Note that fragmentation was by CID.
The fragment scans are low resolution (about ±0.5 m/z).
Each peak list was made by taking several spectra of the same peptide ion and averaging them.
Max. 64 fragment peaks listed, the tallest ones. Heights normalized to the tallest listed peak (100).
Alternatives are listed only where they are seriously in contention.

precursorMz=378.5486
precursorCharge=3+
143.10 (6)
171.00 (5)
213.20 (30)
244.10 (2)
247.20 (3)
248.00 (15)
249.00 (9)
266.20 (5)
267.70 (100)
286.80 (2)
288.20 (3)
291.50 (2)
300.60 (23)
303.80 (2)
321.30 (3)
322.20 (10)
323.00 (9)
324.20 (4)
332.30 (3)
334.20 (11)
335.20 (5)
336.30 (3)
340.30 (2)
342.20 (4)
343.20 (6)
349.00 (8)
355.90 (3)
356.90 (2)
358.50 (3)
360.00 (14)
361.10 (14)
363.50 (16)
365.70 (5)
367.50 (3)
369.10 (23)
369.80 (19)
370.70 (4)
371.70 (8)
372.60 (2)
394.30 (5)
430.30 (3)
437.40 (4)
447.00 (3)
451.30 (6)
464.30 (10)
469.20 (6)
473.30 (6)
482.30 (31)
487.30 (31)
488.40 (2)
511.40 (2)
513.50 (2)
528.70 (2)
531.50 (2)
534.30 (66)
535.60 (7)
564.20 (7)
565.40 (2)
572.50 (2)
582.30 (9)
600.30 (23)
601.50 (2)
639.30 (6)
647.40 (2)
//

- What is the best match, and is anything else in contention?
  GIASSALPYVR
Est. probability: 99%

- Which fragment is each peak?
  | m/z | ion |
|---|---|
| 143.10 | a2 |
| 171.00 | b2 |
| 267.70 | y4++ |
| 300.60 | b7++ |
| 349.00 | b8++ |
| 360.00 | y6++ |
| 482.30 | y9++ |
| 487.30 | b6 |
| 488.40 | b6 M+1 |
| 534.30 | y4 |
| 582.30 | b7-H2O |
| 600.30 | b7 |
| 647.40 | y5 |

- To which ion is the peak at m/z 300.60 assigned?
  m/z 300.60 is due to b7++, that is, the first 7 residues (GIASSAL), charge 2+.